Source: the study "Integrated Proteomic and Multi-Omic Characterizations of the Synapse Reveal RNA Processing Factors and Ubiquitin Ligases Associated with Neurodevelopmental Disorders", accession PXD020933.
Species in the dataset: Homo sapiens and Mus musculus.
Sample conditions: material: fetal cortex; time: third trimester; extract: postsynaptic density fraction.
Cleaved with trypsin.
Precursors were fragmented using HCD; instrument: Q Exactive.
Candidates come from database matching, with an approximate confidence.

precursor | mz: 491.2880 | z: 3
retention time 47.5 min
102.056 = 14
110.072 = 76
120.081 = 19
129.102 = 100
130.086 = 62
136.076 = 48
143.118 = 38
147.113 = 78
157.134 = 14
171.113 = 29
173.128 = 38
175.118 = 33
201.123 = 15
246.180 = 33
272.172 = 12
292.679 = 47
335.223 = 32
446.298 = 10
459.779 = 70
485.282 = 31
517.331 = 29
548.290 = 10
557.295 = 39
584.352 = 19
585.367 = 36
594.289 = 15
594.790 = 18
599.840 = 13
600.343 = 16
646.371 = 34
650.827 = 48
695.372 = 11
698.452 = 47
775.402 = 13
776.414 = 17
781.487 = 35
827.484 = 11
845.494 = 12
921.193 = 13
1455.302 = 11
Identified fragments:
102.056  Imm-E
129.102  y1-18
130.086  y1-17
147.113  y1
157.134  a2
246.180  y2
292.679  b5^2
446.298  y4
485.282  prec-18^3
517.331  y5
548.290  b10-18^2
557.295  b10^2
584.352  b5
646.371  y6
Proposed peptide: ALRKDIEEASLVK
Conf.: high, 99%
Modified residues: none | Chemical formula: C64H114N18O21 | Monoisotopic mass: 1470.8406 Da | Precursor mass error: +1.1 ppm | Share of listed intensity explained: 42% | Backbone bonds with an ion: 7 of 12 | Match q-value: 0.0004 | Source protein: Neurofilament medium polypeptide (NEFM, P07197) | Residues: 205-217 | Protein's organism: Homo sapiens | Observed mass: 1470.842 Da | Residues whose order the peaks leave open: A1-D5, I6-E7